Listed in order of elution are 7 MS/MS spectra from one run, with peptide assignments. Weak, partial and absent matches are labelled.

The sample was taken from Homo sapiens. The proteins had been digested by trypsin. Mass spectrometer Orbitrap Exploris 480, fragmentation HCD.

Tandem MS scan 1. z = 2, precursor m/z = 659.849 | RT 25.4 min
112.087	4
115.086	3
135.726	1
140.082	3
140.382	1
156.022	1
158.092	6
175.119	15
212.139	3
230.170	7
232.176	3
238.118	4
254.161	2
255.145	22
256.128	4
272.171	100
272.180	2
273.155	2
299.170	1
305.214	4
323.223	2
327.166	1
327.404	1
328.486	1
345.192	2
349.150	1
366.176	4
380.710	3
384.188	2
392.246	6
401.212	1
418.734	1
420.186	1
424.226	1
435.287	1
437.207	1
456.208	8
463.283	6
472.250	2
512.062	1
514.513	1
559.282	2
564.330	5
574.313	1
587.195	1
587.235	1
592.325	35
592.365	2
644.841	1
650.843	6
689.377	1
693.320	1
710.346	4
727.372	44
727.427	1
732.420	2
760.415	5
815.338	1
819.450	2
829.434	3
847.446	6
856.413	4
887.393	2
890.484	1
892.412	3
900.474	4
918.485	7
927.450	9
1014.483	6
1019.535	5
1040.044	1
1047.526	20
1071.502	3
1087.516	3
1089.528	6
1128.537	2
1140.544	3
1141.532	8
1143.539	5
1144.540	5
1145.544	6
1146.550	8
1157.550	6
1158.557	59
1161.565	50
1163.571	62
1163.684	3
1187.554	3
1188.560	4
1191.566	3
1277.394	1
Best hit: (tmtpro)-SAQ(deam)PASAEPR
Estimated confidence: 99%
PTMs: a TMTpro tag on the N-terminus and deamidation on Q3
Protein match: Talin-1 (TLN1, Q9Y490)
Organism: Homo sapiens
Annotated peaks: 112.087 (R-NH3 immonium); 158.092 (y1-NH3); 175.119 (y1); 238.118 (int PAS-H2O); 254.161 (y2-H2O); 255.145 (y2-NH3); 256.128 (int PAS); 272.171 (y2); 305.214 (whole tag); 327.166 (int PASA); 384.188 (y3-NH3); 392.246 (b1); 401.212 (y3); 435.287 (a2); 456.208 (int PASAE); 463.283 (b2); 472.250 (y4); 559.282 (y5); 564.330 (a3); 574.313 (b3-H2O); 592.325 (b3); 650.843 (precursor-H2O++); 689.377 (b4); 710.346 (y7-NH3); 727.372 (y7); 732.420 (a5); 760.415 (b5); 819.450 (a6); 829.434 (b6-H2O); 847.446 (b6); 856.413 (y8); 890.484 (a7); 900.474 (b7-H2O); 918.485 (b7); 927.450 (y9); 1019.535 (a8); 1047.526 (b8)

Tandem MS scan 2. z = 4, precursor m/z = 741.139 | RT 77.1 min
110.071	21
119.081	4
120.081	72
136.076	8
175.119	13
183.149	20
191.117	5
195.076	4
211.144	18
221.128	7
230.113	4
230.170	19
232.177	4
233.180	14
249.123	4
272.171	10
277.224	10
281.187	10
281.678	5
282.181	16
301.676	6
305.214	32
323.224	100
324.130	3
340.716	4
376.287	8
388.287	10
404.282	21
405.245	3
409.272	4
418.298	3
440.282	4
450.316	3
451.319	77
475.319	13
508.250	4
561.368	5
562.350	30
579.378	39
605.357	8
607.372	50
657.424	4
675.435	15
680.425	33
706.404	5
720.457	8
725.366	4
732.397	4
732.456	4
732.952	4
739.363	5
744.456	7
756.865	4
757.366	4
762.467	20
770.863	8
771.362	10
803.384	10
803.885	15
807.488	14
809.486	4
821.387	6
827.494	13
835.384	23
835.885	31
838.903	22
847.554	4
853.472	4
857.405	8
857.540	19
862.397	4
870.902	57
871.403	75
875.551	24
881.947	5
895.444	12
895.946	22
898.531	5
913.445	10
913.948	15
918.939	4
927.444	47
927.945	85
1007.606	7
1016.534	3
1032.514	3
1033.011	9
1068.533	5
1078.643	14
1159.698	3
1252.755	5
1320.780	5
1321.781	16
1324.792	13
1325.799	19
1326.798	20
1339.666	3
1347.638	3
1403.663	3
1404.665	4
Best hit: (tmtpro)-KGDTFSC(cam)M(ox)VGHEALPLAFTQK(tmtpro)
Estimated confidence: 90%
Competing matches: K(tmtpro)GDTFSC(cam)M(ox)VGHEALPLAFTQK(tmtpro) - 10%
The doubt is over which residue is modified.
PTMs: a TMTpro tag on the N-terminus, carbamidomethylation on C7, oxidation on M8 and a TMTpro tag on K21
Protein match: Immunoglobulin heavy constant alpha 1 (IGHA1, P01876)
Organism: Homo sapiens
Annotated peaks (top candidate): 110.071 (H immonium); 120.081 (F immonium); 281.678 (y2-NH3++); 282.181 (int ALP); 305.214 (whole tag); 324.130 (int GHE); 340.716 (y3++); 405.245 (y4-H2O++); 451.319 (y1); 561.368 (y2-H2O); 562.350 (y2-NH3); 579.378 (y2); 605.357 (b3); 680.425 (y3); 706.404 (b4); 770.863 (b11++); 771.362 (b11++ iso1); 809.486 (y4-H2O); 827.494 (y4); 835.384 (b12++); 835.885 (b12++ iso1); 853.472 (b5); 862.397 (b13-NH3++); 870.902 (b13++); 871.403 (b13++ iso1); 898.531 (y5); 918.939 (b14-NH3++); 927.444 (b14++); 927.945 (b14++ iso1); 1032.514 (b16++); 1339.666 (b10-CH4SO); 1403.663 (b10); 1404.665 (b10 iso1)

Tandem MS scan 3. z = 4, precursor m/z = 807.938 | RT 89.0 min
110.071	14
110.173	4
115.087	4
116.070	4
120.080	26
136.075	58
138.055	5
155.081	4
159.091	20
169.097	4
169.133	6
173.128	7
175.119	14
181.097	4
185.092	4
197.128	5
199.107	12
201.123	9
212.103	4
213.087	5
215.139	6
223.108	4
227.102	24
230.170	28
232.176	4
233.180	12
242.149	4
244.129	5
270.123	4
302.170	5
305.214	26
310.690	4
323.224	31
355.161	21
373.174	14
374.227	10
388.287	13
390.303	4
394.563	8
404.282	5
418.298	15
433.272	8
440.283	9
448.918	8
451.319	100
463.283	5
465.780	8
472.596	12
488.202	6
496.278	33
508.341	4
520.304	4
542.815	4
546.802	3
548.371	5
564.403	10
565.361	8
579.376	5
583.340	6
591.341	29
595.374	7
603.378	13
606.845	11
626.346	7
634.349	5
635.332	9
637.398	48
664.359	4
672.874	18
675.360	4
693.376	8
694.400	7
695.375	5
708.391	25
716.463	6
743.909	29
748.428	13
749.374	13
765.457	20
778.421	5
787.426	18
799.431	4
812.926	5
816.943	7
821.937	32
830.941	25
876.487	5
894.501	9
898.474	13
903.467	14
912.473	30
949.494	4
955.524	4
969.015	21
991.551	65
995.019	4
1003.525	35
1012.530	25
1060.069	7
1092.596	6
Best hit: (tmtpro)-QSN(deam)NK(tmtpro)YAASSYLSLTPEQWK(tmtpro)
Estimated confidence: 55%
Competing matches: (tmtpro)-QSNN(deam)K(tmtpro)YAASSYLSLTPEQWK(tmtpro) - 45%
The doubt is over which residue is modified.
Annotated peaks (top candidate): 136.075 (Y immonium); 159.091 (W immonium); 173.128 (int LS-CO); 181.097 (int TP-H2O); 197.128 (int LT-H2O); 199.107 (int TP); 201.123 (int LS); 215.139 (int LT); 227.102 (int PE); 302.170 (int SLT); 305.214 (whole tag); 310.690 (y2-NH3++); 355.161 (int PEQ); 433.272 (b1); 451.319 (y1); 496.278 (y5++); 520.304 (b2); 546.802 (y6++); 591.341 (b5++); 635.332 (b3); 637.398 (y2); 664.359 (b6-NH3++); 672.874 (b6++); 694.400 (y9-H2O++); 708.391 (b7++); 743.909 (b8++); 748.428 (y3-NH3); 749.374 (b4); 765.457 (y3); 778.421 (b9-H2O++); 787.426 (b9++); 821.937 (b10-H2O++); 830.941 (b10++); 876.487 (y4-H2O); 894.501 (y4); 898.474 (y13-H2O++); 903.467 (b11-H2O++); 912.473 (b11++); 969.015 (b12++); 991.551 (y5); 1003.525 (b13-H2O++); 1012.530 (b13++); 1060.069 (b14-H2O++); 1092.596 (y6)

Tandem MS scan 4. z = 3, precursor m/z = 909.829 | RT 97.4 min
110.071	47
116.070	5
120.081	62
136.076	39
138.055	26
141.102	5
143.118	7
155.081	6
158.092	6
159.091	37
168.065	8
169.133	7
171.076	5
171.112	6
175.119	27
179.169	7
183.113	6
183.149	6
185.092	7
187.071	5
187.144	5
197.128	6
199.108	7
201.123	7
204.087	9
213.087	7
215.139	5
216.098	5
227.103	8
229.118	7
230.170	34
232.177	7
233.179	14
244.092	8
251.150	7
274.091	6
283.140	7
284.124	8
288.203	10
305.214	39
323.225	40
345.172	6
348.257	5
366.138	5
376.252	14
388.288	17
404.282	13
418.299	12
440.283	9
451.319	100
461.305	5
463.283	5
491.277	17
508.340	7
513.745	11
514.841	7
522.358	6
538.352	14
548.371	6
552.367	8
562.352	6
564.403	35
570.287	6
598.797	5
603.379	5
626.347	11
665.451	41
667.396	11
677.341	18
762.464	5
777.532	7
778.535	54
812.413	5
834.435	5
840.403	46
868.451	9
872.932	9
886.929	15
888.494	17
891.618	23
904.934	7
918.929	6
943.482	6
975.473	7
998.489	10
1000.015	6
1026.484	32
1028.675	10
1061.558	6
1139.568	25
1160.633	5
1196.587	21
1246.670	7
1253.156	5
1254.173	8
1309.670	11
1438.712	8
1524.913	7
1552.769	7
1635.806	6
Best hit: (tmtpro)-ADGEYWLGLQ(deam)NM(ox)HLLTLK(tmtpro)
Estimated confidence: 60%
Competing matches: (tmtpro)-ADGEYWLGLQN(deam)M(ox)HLLTLK(tmtpro) - 35%
The doubt is over which residue is modified.
Protein match: Microfibril-associated glycoprotein 4 (MFAP4, P55083)
Organism: Homo sapiens
Annotated peaks (top candidate): 110.071 (H immonium); 136.076 (Y immonium); 143.118 (int LG-CO); 159.091 (W immonium); 171.112 (int LG); 187.071 (int GE); 187.144 (int LT-CO); 197.128 (int LT-H2O); 215.139 (int LT); 216.098 (int Q(deam)N-CO); 244.092 (int Q(deam)N); 251.150 (int HL); 305.214 (whole tag); 348.257 (a1); 376.252 (b1); 451.319 (y1); 463.283 (a2); 491.277 (b2); 514.841 (y6++); 564.403 (y2); 665.451 (y3); 677.341 (b4); 778.535 (y4); 812.413 (a5); 840.403 (b5); 888.494 (precursor-CH4SO+++); 891.618 (y5); 918.929 (b13++); 975.473 (b14++); 998.489 (a6); 1026.484 (b6); 1028.675 (y6); 1139.568 (b7); 1196.587 (b8); 1309.670 (b9); 1438.712 (b10); 1524.913 (y11-CH4SO); 1552.769 (b11)

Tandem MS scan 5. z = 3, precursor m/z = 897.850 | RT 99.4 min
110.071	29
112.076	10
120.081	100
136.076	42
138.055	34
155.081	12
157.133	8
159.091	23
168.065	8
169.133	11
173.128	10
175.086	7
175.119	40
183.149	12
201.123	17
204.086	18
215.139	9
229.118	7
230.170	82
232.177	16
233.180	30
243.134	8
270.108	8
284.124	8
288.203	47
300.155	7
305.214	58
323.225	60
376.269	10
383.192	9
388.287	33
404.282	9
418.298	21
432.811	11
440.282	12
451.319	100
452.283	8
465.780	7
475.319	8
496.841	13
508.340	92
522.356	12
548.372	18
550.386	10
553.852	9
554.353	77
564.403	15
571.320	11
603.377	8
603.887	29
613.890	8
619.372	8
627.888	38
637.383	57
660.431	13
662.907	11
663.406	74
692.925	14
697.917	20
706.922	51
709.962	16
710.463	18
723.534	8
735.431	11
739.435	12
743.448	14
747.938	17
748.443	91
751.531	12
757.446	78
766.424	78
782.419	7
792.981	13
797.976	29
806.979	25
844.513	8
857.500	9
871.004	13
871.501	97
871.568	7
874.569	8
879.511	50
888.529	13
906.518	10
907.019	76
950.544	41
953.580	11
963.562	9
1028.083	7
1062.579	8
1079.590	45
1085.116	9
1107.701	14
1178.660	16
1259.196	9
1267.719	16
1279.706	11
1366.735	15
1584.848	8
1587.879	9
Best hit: unassigned

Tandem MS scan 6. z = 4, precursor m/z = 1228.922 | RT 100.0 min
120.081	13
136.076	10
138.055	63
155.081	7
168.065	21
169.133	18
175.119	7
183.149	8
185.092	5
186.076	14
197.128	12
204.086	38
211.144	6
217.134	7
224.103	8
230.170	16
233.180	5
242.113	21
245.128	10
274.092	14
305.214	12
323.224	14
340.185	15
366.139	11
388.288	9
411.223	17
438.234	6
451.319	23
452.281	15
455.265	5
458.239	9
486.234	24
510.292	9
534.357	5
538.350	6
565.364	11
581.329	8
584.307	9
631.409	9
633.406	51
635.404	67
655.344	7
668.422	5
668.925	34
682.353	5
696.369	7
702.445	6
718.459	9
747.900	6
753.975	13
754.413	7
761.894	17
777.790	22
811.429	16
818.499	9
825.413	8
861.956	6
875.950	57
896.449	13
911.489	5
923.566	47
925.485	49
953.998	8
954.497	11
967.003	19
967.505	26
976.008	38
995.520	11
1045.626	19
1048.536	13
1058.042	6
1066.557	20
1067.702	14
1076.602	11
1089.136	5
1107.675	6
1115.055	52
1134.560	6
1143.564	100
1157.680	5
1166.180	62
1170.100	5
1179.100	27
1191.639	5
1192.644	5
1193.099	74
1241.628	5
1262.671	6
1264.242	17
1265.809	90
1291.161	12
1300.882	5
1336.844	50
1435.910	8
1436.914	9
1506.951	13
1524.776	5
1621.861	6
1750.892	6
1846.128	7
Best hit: (tmtpro)-FLPREEGPYEVEVTYDGVPVPGSPFPLEAVAPTK(tmtpro)PSK(tmtpro) with an M+1 precursor
Estimated confidence: 99%
PTMs: a TMTpro tag on the N-terminus, a TMTpro tag on K34 and a TMTpro tag on K37
Protein match: Filamin-A (FLNA, P21333)
Organism: Homo sapiens
Annotated peaks: 120.081 (F immonium); 136.076 (Y immonium); 155.081 (int GP); 169.133 (int VP-CO); 183.149 (int LP-CO); 185.092 (int SP); 197.128 (int VP); 211.144 (int LP); 217.134 (int PF-CO); 224.103 (int PGS-H2O); 242.113 (int PGS); 245.128 (int PF); 305.214 (whole tag); 340.185 (int PLE); 411.223 (int PLEA); 438.234 (int PVPGS); 451.319 (y1); 452.281 (b1); 455.265 (int PFPL); 486.234 (int PGSPF); 510.292 (int PLEAV); 534.357 (y4++); 538.350 (y2); 565.364 (b2); 581.329 (int PLEAVA); 584.307 (int PFPLE); 631.409 (int PTK(tmtpro)); 633.406 (y6++); 635.404 (y3); 655.344 (int PFPLEA); 668.925 (y7++); 702.445 (int APTK(tmtpro)); 718.459 (y8++); 753.975 (y9++); 761.894 (b10++); 777.790 (y17+++); 811.429 (b11++); 818.499 (y10++); 875.950 (b12++); 923.566 (y12++); 925.485 (b13++); 967.003 (b14-H2O++); 967.505 (b14-H2O++ iso1); 976.008 (b14++); 1045.626 (y14++); 1048.536 (b15-H2O++); 1067.702 (y4); 1076.602 (b6); 1089.136 (y15++); 1115.055 (b16++); 1134.560 (b17-H2O++); 1143.564 (b17++); 1166.180 (y17++); 1193.099 (b18++); 1241.628 (b19++); 1264.242 (y19++); 1265.809 (y6); 1291.161 (b20++); 1336.844 (y7); 1435.910 (y8); 1436.914 (y8 iso1); 1506.951 (y9); 1524.776 (b25-H2O++); 1621.861 (b11); 1750.892 (b12); 1846.128 (y12)

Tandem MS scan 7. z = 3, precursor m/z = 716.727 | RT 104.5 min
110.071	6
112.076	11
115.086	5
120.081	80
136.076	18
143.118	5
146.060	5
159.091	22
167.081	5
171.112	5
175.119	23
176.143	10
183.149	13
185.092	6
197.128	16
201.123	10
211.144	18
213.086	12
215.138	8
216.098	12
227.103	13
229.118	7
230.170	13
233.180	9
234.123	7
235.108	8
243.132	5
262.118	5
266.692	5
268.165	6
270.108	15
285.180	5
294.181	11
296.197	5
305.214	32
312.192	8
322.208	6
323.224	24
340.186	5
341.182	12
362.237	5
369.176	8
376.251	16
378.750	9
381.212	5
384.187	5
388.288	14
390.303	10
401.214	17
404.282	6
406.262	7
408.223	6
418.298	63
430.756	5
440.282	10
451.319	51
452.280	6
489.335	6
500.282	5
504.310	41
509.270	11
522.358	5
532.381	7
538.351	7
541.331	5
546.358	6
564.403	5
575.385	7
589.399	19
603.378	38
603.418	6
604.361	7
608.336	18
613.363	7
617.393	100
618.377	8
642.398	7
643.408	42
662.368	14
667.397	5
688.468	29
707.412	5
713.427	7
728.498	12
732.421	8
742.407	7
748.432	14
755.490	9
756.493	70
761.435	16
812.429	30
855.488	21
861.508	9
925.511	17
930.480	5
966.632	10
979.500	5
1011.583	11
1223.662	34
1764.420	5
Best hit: (tmtpro)-GM(ox)VFGIPDGVLELVPQ(deam)R
Estimated confidence: 98%
PTMs: a TMTpro tag on the N-terminus, oxidation on M2 and deamidation on Q16
Protein match: Basement membrane-specific heparan sulfate proteoglycan core protein (HSPG2, P98160)
Organism: Homo sapiens
Annotated peaks: 120.081 (F immonium); 175.119 (y1); 268.165 (int GIP); 270.108 (int PDG); 305.214 (whole tag); 362.237 (b1); 369.176 (int PDGV); 384.187 (y3-NH3); 401.214 (y3); 500.282 (y4); 509.270 (b2); 608.336 (b3); 613.363 (y5); 742.407 (y6); 748.432 (b5-CH4SO); 812.429 (b5); 855.488 (y7); 861.508 (b6-CH4SO); 925.511 (b6); 1011.583 (y9); 1223.662 (y11)